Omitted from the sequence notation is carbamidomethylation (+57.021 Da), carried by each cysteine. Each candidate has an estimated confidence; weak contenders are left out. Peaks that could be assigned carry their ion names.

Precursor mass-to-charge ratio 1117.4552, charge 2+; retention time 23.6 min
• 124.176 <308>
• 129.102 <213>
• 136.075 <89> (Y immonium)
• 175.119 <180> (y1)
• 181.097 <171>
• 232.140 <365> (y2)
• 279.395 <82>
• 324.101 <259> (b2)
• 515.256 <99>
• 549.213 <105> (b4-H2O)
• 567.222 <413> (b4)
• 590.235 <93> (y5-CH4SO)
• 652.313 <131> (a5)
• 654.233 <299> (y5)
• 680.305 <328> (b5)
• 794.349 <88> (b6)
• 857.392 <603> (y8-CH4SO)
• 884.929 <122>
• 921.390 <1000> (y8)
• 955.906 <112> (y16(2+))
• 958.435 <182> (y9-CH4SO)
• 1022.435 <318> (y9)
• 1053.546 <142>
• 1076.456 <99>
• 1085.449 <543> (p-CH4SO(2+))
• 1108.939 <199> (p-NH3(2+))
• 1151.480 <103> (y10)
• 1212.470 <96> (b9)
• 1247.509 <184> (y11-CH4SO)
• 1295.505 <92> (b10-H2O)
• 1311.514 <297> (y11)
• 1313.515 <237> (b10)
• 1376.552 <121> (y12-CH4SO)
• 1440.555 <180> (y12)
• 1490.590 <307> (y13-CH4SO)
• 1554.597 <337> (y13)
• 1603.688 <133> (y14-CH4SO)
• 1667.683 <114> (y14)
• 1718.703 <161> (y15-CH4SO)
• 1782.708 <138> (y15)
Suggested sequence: YCKDINECETPGICM[Oxidation]N[Deamidated]GR
Certainty: 95%
Not ruled out: -
Mods: oxidation on M15 and deamidation on N16; Molecular formula: C88H140N26O34S4; Calculated monoisotopic mass: 2232.8908 Da; Mass error: +2.3 ppm; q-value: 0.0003; Protein match: Fibrillin-1 (FBN1, P35555); Position in protein: 610-627; Species: Homo sapiens; Measured neutral mass: 2232.896 Da; Order not fixed by the main ion series: Y1-C2, P11-I13, C14-N16

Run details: Sampled organism(s): Homo sapiens. Sample conditions: material: right atrium biopsy; clinical group: mitral valve regurgitation; fraction: 9. The protease here was trypsin. Note that the data were acquired on Q Exactive with HCD fragmentation.